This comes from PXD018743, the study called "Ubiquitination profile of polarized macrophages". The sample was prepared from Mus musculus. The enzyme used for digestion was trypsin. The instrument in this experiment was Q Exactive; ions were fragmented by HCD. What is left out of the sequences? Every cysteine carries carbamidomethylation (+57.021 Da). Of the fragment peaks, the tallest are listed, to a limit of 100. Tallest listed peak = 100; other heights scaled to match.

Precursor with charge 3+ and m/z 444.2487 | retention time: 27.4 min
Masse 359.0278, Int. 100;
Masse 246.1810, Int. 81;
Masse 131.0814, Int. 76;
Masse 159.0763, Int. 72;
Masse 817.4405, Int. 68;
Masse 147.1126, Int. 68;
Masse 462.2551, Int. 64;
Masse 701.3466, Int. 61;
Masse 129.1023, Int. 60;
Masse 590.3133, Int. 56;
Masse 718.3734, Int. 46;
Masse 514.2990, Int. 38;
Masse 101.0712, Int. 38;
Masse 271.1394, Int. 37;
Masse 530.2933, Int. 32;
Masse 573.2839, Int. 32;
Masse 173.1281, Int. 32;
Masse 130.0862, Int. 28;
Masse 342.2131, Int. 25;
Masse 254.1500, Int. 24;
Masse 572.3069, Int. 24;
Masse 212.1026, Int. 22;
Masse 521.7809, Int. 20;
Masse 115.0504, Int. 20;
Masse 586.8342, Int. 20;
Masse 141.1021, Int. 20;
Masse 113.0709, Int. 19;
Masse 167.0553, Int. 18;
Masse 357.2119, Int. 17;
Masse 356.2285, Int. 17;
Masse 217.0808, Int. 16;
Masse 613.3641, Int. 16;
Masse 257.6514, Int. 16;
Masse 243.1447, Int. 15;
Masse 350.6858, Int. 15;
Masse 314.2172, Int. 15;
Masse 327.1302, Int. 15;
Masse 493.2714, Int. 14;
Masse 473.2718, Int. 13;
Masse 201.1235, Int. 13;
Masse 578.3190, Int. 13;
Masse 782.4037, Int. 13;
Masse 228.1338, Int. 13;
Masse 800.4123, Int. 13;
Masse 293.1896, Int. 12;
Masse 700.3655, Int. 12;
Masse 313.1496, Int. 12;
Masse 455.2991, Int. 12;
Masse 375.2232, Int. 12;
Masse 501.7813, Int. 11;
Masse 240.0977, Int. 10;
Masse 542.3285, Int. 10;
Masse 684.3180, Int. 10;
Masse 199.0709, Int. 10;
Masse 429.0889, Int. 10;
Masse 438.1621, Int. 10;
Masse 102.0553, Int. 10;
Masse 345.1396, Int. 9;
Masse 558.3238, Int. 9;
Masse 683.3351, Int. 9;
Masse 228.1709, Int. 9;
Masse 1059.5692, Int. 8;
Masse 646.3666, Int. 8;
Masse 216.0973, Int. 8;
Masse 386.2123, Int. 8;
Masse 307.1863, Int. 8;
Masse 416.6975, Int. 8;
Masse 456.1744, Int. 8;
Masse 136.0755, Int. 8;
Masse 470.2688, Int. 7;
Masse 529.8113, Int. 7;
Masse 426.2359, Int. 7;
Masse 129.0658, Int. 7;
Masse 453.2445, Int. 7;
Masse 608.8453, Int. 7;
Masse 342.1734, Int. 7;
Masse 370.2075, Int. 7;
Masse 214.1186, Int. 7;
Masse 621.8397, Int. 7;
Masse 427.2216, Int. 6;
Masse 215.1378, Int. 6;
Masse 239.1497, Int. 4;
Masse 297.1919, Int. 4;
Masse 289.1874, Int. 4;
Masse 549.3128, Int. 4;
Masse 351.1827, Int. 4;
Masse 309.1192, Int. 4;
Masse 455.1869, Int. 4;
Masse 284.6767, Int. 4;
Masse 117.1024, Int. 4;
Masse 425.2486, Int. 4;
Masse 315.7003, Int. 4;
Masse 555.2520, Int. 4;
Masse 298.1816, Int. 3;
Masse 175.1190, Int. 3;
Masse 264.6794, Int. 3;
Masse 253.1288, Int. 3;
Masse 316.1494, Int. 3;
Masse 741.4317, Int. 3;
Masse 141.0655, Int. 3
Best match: ASLK(gg)VQQSEVK, probability 99%
Molecular formula: C56H99N17O20
Monoisotopic mass: 1329.7252 Da
Matched intensity: 70%
Backbone bonds with an ion: 9 of 10
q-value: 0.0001
Organism: Mus musculus
Residues the ladder does not order: A1-S2
Ion assignments: imm Q 101.0712, imm E 102.0553, y(1)-H2O 129.1023, y(1)-NH3 130.0862, a(2) 131.0814, b(2)-H2O 141.0655, y(1) 147.1126, b(2) 159.0763, SL-CO internal 173.1281, SE-H2O internal 199.0709, SL internal 201.1235, QS internal 216.0973, SE internal 217.0808, VQ internal 228.1338, y(2)-H2O 228.1709, y(2) 246.1810, b(3)-H2O 254.1500, b(4)++ 257.6514, b(5)-H2O++ 298.1816, b(5)++ 307.1863, K(gg)V-CO internal 314.2172, SEV internal 316.1494, QSE-H2O internal 327.1302, K(gg)V internal 342.2131, QSE internal 345.1396, y(6)-H2O++ 350.6858, LK(gg) internal 356.2285, y(3)-H2O 357.2119, y(3) 375.2232, b(7)-H2O++ 426.2359, LK(gg)V internal 455.2991, y(4) 462.2551, K(gg)VQ internal 470.2688, b(4) 514.2990, y(8)-NH3++ 521.7809, y(8)++ 530.2933, SLK(gg)V internal 542.3285, y(5)-H2O 572.3069, y(5)-NH3 573.2839, y(9)-NH3++ 578.3190, y(9)++ 586.8342, y(5) 590.3133, b(5) 613.3641, y(10)-NH3++ 621.8397, y(6)-H2O 700.3655, y(6)-NH3 701.3466, y(6) 718.3734, y(7)-NH3 800.4123, y(7) 817.4405, y(8) 1059.5692